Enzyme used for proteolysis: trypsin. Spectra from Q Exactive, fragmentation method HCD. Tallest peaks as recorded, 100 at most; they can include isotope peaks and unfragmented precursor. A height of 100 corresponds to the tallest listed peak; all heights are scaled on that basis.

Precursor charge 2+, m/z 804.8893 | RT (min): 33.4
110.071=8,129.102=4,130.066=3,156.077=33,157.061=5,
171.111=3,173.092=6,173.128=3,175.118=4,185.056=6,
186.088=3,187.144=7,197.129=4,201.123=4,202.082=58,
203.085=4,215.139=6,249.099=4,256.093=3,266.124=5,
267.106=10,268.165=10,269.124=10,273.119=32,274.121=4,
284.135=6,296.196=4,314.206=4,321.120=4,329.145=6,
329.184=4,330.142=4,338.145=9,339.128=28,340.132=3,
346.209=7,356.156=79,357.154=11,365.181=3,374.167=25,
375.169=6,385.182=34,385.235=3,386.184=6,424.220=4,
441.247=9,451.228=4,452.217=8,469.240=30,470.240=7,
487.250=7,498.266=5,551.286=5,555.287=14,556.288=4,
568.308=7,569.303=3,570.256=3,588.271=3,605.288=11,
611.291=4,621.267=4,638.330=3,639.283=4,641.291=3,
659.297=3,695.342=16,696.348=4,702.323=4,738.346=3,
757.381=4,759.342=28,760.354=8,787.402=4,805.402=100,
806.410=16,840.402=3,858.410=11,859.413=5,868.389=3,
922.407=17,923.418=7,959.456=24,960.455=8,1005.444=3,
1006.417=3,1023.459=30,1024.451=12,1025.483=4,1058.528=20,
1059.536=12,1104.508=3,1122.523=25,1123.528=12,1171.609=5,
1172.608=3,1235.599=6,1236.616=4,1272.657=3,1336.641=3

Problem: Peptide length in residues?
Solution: A total of 15 residues.

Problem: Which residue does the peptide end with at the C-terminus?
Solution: H = histidine.

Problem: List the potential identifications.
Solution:
1) SNATIVTYGM[Oxidation]GITQH - 0.99

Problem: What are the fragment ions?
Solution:
- y1+, 156.077
- y2+, 284.135
- y3+, 385.182
- y4+, 498.266
- y5+, 555.287
- y6+, 702.323
- y7+, 759.342
- y8+, 922.407
- y9+, 1023.459
- y10+, 1122.523
- y11+, 1235.599
- b2+, 202.082
- b3+, 273.119
- b4+, 374.167
- b5+, 487.250
- y2-H2O+, 266.124
- y2-NH3+, 267.106
- y8-CH4SO+, 858.410
- y9-CH4SO+, 959.456
- y9-H2O+, 1005.444
- y10-CH4SO+, 1058.528
- y10-H2O+, 1104.508
- y11-CH4SO+, 1171.609
- y12-CH4SO+, 1272.657
- y13-H2O++, 695.342
- b2-NH3+, 185.056
- b3-NH3+, 256.093
- b4-H2O+, 356.156
- b5-H2O+, 469.240
- b6-H2O+, 568.308
- internal GI, 171.111
- internal AT, 173.092
- internal VT-CO, 173.128
- internal NA, 186.088
- internal TI-CO, 187.144
- internal TI-H2O, 197.129
- internal VT, 201.123
- internal TI, 215.139
- internal TIV-H2O, 296.196
- internal TIV, 314.206
- internal GM[Oxidation]GI, 375.169
- H immonium, 110.071
- b2+ 13C, 203.085
- b3+ 13C, 274.121
- y3+ 13C, 386.184
- b5-H2O+ 13C, 470.240
- y5+ 13C, 556.288
- y8-CH4SO+ 13C, 859.413
- y8+ 13C, 923.418
- y9-CH4SO+ 13C, 960.455
- y10-CH4SO+ 13C, 1059.536
- y10+ 13C, 1123.528
- y11-CH4SO+ 13C, 1172.608